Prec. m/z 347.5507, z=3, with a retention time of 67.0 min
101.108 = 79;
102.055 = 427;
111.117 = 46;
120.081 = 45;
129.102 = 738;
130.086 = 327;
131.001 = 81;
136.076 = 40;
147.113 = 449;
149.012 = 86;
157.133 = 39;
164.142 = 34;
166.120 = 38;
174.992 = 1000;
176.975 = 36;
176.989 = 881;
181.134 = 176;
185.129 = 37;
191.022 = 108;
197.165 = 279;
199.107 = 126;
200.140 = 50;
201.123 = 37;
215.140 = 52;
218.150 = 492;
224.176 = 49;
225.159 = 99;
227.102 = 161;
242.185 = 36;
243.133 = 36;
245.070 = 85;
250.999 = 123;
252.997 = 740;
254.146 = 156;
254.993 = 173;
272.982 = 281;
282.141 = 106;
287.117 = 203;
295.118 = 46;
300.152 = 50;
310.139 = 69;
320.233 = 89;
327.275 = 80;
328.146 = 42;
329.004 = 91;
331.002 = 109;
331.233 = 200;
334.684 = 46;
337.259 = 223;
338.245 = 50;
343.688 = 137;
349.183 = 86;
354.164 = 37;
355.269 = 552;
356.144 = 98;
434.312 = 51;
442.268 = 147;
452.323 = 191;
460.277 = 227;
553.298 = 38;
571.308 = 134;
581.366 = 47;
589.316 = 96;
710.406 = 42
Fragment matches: 101.11 (a1); 102.06 (immonium E); 129.10 (y1-H2O); 130.09 (y1-NH3); 147.11 (y1); 166.12 (y3 2+); 200.14 (y2-H2O); 201.12 (y2-NH3); 218.15 (y2); 224.18 (b2-H2O); 225.16 (b2-NH3); 242.19 (b2); 327.28 (a3); 331.23 (y3); 334.68 (y6-H2O 2+); 337.26 (b3-H2O); 338.25 (b3-NH3); 343.69 (y6 2+); 355.27 (b3); 356.14 (int. PEE); 434.31 (b4-H2O); 442.27 (y4-H2O); 452.32 (b4); 460.28 (y4); 571.31 (y5-H2O); 581.37 (b5); 589.32 (y5); 710.41 (b6)
Possible identities:
1. KLIPEELAK	confident, 99%
Formula: C48H85N11O14
Mass error: +2.4 ppm
Matched intensity: 47%
Cleavages seen: 7 of 8
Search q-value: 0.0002
Observed mass: 1039.630 Da
Order taken from the database: K1-L2

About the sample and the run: For digestion, trypsin was used. Peptides were fragmented with HCD and the spectra were recorded on Q Exactive HF.